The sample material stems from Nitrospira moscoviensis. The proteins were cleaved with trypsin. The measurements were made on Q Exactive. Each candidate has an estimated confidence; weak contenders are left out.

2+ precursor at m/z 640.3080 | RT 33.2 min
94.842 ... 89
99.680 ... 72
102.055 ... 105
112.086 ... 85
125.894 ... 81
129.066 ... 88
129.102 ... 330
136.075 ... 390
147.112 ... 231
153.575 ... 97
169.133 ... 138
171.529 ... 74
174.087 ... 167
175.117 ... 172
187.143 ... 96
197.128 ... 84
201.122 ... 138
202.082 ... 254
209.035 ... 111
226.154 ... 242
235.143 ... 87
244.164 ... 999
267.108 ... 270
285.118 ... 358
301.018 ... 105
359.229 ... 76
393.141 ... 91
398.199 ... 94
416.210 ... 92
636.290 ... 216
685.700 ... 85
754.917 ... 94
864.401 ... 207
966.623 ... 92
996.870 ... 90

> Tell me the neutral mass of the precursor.
1278.601 Da. Working: subtract the proton mass 1.00728 from the m/z, then multiply by 2.

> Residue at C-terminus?
Lysine, symbol K.

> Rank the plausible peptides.
NSTIVEGYGDPK
Match probability: 99%

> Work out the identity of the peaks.
imm. E 102.06
y1-H2O 129.10
imm. Y 136.08
y1 147.11
a2 174.09
b2 202.08
y2-H2O 226.15
y2 244.16
b3-H2O 285.12
b4-H2O 398.20
b4 416.21
y6 636.29
b8 864.40

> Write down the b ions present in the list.
b2, b4 and b8.

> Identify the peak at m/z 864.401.
At m/z 864.401: b8, corresponding to the first 8 residues (NSTIVEGY), charge 1+.

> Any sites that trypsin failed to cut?
No.

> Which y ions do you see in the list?
y1, y2 and y6.